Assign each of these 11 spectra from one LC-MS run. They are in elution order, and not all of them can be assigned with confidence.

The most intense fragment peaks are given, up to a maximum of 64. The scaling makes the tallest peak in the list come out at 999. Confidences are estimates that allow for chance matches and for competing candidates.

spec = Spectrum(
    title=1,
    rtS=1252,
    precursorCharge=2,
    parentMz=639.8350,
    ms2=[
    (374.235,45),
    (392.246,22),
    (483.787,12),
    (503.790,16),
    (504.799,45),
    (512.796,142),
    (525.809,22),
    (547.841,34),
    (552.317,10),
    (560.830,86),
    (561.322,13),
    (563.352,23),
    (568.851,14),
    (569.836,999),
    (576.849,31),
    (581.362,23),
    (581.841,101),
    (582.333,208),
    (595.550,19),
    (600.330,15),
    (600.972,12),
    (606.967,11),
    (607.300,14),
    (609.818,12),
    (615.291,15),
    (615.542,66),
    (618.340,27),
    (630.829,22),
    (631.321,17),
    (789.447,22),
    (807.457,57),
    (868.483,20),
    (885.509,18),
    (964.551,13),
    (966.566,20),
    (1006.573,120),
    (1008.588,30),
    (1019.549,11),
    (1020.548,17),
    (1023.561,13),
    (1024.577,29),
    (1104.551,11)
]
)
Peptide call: [TMTpro]-S[Phospho]PEIHRR (prob. 0.90)
Formula: C45[13C]7H89N16[15N]2O17P
Backbone bonds with an ion: 3 of 6
Fragment ions:
  503.790 b6-H3PO4 2+
  563.352 y4-H2O
  581.362 y4
  600.330 b3-H3PO4
  630.829 precursor-H2O 2+
  631.321 precursor-NH3 2+
  789.447 y6-H2O
  807.457 y6
  1006.573 b6-H3PO4
  1104.551 b6

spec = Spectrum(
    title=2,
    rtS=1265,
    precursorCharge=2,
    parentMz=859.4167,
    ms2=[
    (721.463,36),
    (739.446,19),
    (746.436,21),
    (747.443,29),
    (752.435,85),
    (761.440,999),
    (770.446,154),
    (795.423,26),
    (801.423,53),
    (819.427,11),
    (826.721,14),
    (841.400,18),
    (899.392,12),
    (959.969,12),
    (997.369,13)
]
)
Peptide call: [TMTpro]-S[Phospho]SS[Phospho]RDNRK[TMTpro] (prob. 0.20); alternatively [TMTpro]-SS[Phospho]S[Phospho]RDNRK[TMTpro] (prob. 0.20); alternatively [TMTpro]-S[Phospho]S[Phospho]SRDNRK[TMTpro] (prob. 0.20); alternatively anything else (prob. 0.40)
Fragment ions (first sequence):
  721.463 y3
  899.392 b5-H3PO4
  997.369 b5

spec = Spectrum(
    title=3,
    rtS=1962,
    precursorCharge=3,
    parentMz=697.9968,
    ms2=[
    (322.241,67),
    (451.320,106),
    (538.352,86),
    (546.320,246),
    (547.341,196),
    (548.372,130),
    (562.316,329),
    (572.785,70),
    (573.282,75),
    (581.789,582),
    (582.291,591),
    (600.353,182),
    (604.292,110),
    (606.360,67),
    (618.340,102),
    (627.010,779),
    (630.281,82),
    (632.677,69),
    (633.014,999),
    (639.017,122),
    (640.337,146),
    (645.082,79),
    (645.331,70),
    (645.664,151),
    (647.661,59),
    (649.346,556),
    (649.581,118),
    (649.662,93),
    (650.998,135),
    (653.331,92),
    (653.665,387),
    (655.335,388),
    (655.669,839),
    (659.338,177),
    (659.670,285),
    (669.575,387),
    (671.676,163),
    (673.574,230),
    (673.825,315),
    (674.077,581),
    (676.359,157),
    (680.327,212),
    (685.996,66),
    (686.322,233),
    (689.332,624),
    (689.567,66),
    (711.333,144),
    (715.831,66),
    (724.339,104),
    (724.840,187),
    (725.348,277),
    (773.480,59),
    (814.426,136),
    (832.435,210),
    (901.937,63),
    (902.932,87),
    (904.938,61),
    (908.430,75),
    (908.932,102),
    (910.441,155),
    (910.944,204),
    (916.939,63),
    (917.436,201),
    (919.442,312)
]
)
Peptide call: [TMTpro]-LES[Phospho]SESRSSFSQHAR (prob. 0.50); alternatively [TMTpro]-LESS[Phospho]ESRSSFSQHAR (prob. 0.20); alternatively [TMTpro]-LESSES[Phospho]RSSFSQHAR (prob. 0.15); alternatively anything else (prob. 0.15)
Protein's organism: Mus musculus
Fragment ions (first sequence):
  547.341 b2
  572.785 y10-H2O 2+
  573.282 y10-NH3 2+
  581.789 y10 2+
  582.291 y10 2+ M+1
  724.339 y13-H3PO4 2+
  832.435 b5-H3PO4
  910.441 b14-H3PO4 2+
  910.944 b14-H3PO4 2+ M+1
  919.442 y8

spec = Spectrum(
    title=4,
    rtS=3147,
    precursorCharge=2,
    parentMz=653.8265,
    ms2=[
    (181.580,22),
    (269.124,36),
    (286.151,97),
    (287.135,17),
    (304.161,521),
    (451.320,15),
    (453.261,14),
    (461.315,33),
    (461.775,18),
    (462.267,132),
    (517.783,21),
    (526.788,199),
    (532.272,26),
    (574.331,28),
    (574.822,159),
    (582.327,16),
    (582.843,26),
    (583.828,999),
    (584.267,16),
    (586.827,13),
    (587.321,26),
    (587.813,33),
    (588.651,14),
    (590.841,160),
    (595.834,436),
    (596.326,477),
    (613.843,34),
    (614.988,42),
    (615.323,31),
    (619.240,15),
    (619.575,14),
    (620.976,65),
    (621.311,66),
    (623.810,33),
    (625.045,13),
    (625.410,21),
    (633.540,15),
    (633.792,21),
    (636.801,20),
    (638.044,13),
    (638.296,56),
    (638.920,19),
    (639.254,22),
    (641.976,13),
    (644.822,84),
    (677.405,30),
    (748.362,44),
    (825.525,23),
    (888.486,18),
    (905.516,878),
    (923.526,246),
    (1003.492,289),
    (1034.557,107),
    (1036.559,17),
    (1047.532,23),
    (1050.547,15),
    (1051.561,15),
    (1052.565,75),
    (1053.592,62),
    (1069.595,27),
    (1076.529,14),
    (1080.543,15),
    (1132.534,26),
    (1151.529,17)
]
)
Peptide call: [TMTpro]-RFS[Phospho]LDER (prob. 0.98)
Formula: C47[13C]7H89N14[15N]2O19P
Backbone bonds with an ion: 4 of 6
Protein's organism: Mus musculus
Fragment ions:
  286.151 y2-H2O
  287.135 y2-NH3
  304.161 y2
  453.261 b5-H3PO4 2+
  461.315 b1
  517.783 b6-H3PO4 2+
  532.272 y4
  644.822 precursor-H2O 2+
  677.405 b3-H3PO4
  748.362 y6-H3PO4
  905.516 b5-H3PO4
  1003.492 b5
  1034.557 b6-H3PO4
  1132.534 b6

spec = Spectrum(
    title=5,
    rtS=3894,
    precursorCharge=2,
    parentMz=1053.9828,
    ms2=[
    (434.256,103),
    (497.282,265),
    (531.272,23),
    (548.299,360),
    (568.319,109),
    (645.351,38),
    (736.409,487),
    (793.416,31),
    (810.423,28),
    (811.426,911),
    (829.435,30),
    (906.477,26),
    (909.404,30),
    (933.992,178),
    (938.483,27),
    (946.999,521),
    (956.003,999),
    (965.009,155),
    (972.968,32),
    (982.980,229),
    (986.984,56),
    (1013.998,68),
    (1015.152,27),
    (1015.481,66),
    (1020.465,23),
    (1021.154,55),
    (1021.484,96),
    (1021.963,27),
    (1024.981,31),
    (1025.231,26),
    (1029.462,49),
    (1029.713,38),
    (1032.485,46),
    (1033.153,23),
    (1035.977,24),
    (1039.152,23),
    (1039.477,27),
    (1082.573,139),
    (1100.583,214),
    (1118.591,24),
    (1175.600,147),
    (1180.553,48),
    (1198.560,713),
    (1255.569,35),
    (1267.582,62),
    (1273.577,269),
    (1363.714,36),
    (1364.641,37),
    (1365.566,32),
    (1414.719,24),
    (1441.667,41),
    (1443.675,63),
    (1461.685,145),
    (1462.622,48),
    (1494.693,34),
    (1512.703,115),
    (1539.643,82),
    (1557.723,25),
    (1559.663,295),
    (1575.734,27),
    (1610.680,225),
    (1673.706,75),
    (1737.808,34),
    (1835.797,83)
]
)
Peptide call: [TMTpro]-ENPPS[Phospho]PPTS[Phospho]PAAPQPR (prob. 0.95)
Formula: C79[13C]7H138N22[15N]2O33P2
Backbone bonds with an ion: 9 of 15
Protein's organism: Mus musculus
Fragment ions:
  434.256 b1
  497.282 y4
  531.272 b2-NH3
  548.299 b2
  568.319 y5
  645.351 b3
  736.409 y7
  811.426 b5-H3PO4
  906.477 y9-H3PO4
  909.404 b5
  1100.583 y11-H3PO4
  1180.553 y11-H2O
  1198.560 y11
  1267.582 y12-H3PO4
  1273.577 b9-H3PO4
  1364.641 y13-H3PO4
  1365.566 y12
  1441.667 b11-H3PO4
  1461.685 y14-H3PO4
  1462.622 y13
  1512.703 b12-H3PO4
  1539.643 b11
  1559.663 y14
  1575.734 y15-H3PO4
  1610.680 b12
  1673.706 y15
  1737.808 b14-H3PO4
  1835.797 b14

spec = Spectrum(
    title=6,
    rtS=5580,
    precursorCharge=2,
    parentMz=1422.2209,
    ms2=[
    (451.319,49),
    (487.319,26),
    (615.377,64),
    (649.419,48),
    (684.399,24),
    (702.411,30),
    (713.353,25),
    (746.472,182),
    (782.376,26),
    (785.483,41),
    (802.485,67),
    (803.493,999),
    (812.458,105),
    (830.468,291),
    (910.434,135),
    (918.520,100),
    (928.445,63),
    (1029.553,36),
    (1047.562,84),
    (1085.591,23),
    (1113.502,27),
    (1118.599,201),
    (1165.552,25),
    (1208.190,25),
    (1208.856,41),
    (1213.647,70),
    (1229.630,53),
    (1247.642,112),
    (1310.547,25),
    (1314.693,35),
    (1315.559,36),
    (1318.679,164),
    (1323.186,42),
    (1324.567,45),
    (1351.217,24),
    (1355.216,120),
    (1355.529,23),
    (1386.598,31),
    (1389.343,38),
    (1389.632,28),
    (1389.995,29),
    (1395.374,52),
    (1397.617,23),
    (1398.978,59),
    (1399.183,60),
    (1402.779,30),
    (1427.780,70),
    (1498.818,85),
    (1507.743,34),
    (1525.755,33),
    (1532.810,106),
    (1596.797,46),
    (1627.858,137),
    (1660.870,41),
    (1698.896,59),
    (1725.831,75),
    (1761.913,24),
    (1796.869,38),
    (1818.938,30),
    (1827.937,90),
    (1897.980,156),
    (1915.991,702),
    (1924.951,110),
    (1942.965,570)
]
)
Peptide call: [TMTpro]-S[Phospho]LQSQPGTQTLAEAEDGPPTK[TMTpro] (prob. 0.99)
Formula: C106[13C]14H198N27[15N]4O45P
Backbone bonds with an ion: 15 of 20
Protein's organism: Mus musculus
Fragment ions:
  451.319 y1
  487.319 b2-H3PO4
  615.377 b3-H3PO4
  649.419 y3
  702.411 b4-H3PO4
  713.353 b3
  746.472 y4
  782.376 b4-H2O
  785.483 y5-H2O
  803.493 y5
  830.468 b5-H3PO4
  910.434 b5-H2O
  918.520 y6
  928.445 b5
  1029.553 y7-H2O
  1047.562 y7
  1085.591 b8-H3PO4
  1118.599 y8
  1165.552 b8-H2O
  1213.647 b9-H3PO4
  1229.630 y9-H2O
  1247.642 y9
  1314.693 b10-H3PO4
  1318.679 y10
  1427.780 b11-H3PO4
  1498.818 b12-H3PO4
  1507.743 b11-H2O
  1525.755 b11
  1532.810 y12
  1596.797 b12
  1627.858 b13-H3PO4
  1660.870 y13
  1698.896 b14-H3PO4
  1725.831 b13
  1761.913 y14
  1796.869 b14
  1818.938 y15
  1827.937 b15-H3PO4
  1897.980 y16-H2O
  1915.991 y16
  1942.965 b16-H3PO4

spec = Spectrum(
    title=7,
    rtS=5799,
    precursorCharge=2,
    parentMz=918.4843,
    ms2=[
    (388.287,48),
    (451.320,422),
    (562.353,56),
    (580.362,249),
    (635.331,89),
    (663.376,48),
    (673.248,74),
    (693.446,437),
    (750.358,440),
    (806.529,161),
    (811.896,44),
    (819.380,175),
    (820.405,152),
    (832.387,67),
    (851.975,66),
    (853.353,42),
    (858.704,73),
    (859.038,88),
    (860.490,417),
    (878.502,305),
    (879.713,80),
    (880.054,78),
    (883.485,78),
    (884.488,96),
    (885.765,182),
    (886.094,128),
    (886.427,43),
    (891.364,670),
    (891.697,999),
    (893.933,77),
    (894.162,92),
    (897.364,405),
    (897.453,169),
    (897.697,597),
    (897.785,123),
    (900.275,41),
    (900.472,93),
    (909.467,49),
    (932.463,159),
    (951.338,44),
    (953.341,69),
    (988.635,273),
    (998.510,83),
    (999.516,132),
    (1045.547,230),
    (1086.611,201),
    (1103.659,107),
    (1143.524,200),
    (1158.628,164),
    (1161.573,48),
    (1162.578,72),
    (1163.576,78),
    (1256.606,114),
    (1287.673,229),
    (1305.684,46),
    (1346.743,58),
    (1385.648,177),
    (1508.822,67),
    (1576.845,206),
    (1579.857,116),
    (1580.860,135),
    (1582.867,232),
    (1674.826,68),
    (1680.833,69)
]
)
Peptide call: [TMTpro]-SNEDS[Phospho]LILEK[TMTpro] (prob. 0.99)
Formula: C64[13C]14H133N14[15N]4O29P
Backbone bonds with an ion: 6 of 9
Protein's organism: Mus musculus
Fragment ions:
  451.320 y1
  562.353 y2-H2O
  580.362 y2
  635.331 b3
  693.446 y3
  750.358 b4
  806.529 y4
  819.380 b5-H3PO4
  932.463 b6-H3PO4
  988.635 y6-H3PO4
  1045.547 b7-H3PO4
  1086.611 y6
  1103.659 y7-H3PO4
  1143.524 b7
  1158.628 b8-H3PO4
  1256.606 b8
  1287.673 b9-H3PO4
  1346.743 y9-H3PO4
  1385.648 b9

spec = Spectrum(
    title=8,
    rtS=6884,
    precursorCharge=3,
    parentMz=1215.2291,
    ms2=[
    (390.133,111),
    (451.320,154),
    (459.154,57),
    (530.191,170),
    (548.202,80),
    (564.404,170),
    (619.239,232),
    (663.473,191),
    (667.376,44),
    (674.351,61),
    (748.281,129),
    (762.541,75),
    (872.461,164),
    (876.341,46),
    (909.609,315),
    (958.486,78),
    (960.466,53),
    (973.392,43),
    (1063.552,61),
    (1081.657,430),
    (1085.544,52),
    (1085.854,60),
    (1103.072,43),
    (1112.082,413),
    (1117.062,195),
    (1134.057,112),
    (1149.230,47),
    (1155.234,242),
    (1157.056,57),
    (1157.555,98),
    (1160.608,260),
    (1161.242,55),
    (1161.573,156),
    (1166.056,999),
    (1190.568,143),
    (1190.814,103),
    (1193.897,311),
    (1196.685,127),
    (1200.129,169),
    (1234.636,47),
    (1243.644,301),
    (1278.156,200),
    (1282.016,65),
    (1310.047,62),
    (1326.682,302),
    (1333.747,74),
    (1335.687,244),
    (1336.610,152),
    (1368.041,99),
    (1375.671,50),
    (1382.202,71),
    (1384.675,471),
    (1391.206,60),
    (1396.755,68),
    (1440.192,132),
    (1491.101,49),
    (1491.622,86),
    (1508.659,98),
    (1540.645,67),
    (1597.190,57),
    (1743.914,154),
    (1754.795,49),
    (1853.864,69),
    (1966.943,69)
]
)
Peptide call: [Acetyl]-M[Oxidation]EASAAEQPSS[Phospho]PPPPLGDHC[Carbamidomethyl]IHDGDFVVLK[TMTpro] (prob. 0.98)
Formula: C149[13C]7H241N38[15N]2O54PS2
Backbone bonds with an ion: 19 of 29
Protein's organism: Mus musculus
Fragment ions:
  390.133 b3
  451.320 y1
  459.154 b4-H2O
  530.191 b5-H2O
  548.202 b5
  564.404 y2
  619.239 b6
  663.473 y3
  667.376 y9 2+
  748.281 b7
  762.541 y4
  872.461 y12 2+
  876.341 b8
  909.609 y5
  958.486 y14 2+
  973.392 b9
  1063.552 y16 2+
  1081.657 y7
  1103.072 y17-H2O 2+
  1112.082 y17 2+
  1160.608 y18 2+
  1193.897 precursor-CH4SO 3+
  1196.685 y8
  1200.129 y19-H2O 2+
  1243.644 y20-H3PO4 2+
  1282.016 b23 2+
  1333.747 y9
  1335.687 y22-H3PO4 2+
  1368.041 b25 2+
  1375.671 y22-H2O 2+
  1384.675 y22 2+
  1440.192 y23-NH3 2+
  1491.101 b27 2+
  1540.645 b28 2+
  1597.190 b29 2+
  1743.914 y12

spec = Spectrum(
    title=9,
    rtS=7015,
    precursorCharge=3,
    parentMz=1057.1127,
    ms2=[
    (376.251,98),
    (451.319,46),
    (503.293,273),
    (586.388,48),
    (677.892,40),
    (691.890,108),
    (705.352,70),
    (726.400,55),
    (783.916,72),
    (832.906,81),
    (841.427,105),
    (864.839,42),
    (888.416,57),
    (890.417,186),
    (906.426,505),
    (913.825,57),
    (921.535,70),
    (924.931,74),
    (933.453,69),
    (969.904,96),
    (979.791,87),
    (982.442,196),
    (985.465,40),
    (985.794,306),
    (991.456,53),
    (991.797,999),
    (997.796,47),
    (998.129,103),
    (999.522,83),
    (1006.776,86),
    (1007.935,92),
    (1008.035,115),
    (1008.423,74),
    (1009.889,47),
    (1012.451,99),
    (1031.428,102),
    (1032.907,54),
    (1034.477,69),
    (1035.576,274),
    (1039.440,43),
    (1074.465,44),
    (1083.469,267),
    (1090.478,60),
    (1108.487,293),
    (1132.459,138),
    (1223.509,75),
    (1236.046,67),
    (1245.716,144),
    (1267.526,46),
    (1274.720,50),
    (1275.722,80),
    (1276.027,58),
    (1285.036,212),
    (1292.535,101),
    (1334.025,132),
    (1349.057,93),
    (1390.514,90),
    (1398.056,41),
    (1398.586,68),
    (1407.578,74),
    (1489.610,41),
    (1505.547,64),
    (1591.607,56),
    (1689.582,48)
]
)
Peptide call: [TMTpro]-APLSFTNPLHS[Phospho]DDS[Phospho]DSDGGSSDGAVTR (prob. 0.99)
Formula: C118[13C]7H196N34[15N]2O56P2
Backbone bonds with an ion: 14 of 26
Protein's organism: Mus musculus
Fragment ions:
  376.251 b1
  503.293 y5
  586.388 b3
  691.890 b10 2+
  705.352 y7
  726.400 b11-H3PO4 2+
  783.916 b12-H3PO4 2+
  832.906 b12 2+
  841.427 b13-H3PO4 2+
  888.416 y10-H2O
  890.417 b13 2+
  906.426 y10
  913.825 y18-H3PO4 2+
  921.535 b6
  924.931 b14-H3PO4 2+
  982.442 b15-H3PO4 2+
  1031.428 b15 2+
  1035.576 b7
  1083.469 b17-H3PO4 2+
  1090.478 y12-H2O
  1108.487 y12
  1132.459 b17 2+
  1223.509 y13
  1245.716 b9
  1285.036 b22-H3PO4 2+
  1292.535 y14-H3PO4
  1334.025 b22 2+
  1349.057 b24-H3PO4 2+
  1390.514 y14
  1398.056 b24 2+
  1489.610 b26-NH3 2+
  1505.547 y15
  1689.582 y17-H3PO4

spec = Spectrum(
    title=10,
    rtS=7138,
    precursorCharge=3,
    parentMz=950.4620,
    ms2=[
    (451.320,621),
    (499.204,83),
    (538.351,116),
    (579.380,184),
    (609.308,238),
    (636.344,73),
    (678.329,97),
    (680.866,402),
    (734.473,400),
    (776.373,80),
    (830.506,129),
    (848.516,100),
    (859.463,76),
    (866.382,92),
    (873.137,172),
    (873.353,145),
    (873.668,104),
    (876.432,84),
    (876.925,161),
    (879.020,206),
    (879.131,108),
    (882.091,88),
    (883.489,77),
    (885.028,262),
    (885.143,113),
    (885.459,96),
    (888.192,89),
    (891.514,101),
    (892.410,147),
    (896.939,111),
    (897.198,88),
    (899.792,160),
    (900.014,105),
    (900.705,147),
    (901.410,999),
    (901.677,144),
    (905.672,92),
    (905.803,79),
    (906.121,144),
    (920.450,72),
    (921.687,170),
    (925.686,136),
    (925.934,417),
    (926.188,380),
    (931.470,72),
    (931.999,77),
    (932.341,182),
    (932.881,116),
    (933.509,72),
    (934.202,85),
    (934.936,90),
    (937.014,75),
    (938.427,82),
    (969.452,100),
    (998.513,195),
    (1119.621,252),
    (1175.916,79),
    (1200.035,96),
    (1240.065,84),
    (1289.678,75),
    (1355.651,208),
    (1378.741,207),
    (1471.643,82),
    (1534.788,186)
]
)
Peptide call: [TMTpro]-VSIASEVESTASS[Phospho]PSSSS[Phospho]LQK[TMTpro] (prob. 0.50); alternatively [TMTpro]-VSIASEVESTAS[Phospho]SPSSSS[Phospho]LQK[TMTpro] (prob. 0.10); alternatively [TMTpro]-VSIASEVESTASS[Phospho]PSSS[Phospho]SLQK[TMTpro] (prob. 0.05); alternatively [TMTpro]-VSIASEVESTASSPSS[Phospho]SS[Phospho]LQK[TMTpro] (prob. 0.05); alternatively anything else (prob. 0.30)
Fragment ions (first sequence):
  451.320 y1
  579.380 y2
  609.308 y8 2+
  848.516 y5-H3PO4
  859.463 y4
  891.514 b6
  1119.621 b8
  1378.741 b11
  1471.643 y10
  1534.788 b13-H3PO4

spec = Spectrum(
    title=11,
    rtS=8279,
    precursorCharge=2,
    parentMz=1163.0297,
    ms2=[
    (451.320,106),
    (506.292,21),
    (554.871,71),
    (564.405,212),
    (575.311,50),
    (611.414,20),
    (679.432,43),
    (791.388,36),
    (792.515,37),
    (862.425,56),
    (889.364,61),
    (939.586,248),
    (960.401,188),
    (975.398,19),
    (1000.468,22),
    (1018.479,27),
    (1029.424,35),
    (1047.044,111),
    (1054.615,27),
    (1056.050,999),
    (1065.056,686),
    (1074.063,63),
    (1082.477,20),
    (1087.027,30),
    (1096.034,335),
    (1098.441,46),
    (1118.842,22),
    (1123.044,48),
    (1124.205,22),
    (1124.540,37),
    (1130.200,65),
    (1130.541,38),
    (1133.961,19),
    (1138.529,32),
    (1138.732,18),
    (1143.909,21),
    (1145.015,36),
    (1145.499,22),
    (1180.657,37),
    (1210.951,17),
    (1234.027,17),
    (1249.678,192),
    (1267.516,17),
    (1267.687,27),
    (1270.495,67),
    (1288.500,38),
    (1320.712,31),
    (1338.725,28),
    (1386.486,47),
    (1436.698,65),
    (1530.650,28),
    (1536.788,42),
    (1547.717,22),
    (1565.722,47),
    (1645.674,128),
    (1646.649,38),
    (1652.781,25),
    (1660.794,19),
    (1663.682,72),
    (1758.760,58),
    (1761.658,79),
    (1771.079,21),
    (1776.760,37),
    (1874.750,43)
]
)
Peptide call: [TMTpro]-SNS[Phospho]SEASS[Phospho]GDFLDLK[TMTpro] (prob. 0.60); alternatively [TMTpro]-SNS[Phospho]SEAS[Phospho]SGDFLDLK[TMTpro] (prob. 0.30)
Protein's organism: Mus musculus
Fragment ions (first sequence):
  451.320 y1
  506.292 b2
  564.405 y2
  575.311 b3-H3PO4
  679.432 y3
  791.388 b5-H3PO4
  792.515 y4
  862.425 b6-H3PO4
  889.364 b5
  939.586 y5
  960.401 b6
  1029.424 b7-H2O
  1054.615 y6
  1180.657 y8-H3PO4
  1267.687 y9-H3PO4
  1288.500 b10-H3PO4
  1338.725 y10-H3PO4
  1386.486 b10
  1436.698 y10
  1547.717 y11-H2O
  1646.649 b12
  1652.781 y12
  1663.682 b13-H3PO4
  1761.658 b13
  1776.760 b14-H3PO4
  1874.750 b14

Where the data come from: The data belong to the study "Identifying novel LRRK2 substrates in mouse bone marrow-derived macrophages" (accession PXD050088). Origin (species): Mus musculus. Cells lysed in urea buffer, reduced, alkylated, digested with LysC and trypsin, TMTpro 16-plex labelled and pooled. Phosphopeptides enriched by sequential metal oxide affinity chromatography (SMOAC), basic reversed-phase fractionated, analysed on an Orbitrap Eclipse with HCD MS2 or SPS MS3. Recorded for this sample: material: bone marrow-derived macrophages. Cleaved with trypsin. Recorded with CID fragmentation (instrument: Orbitrap Eclipse).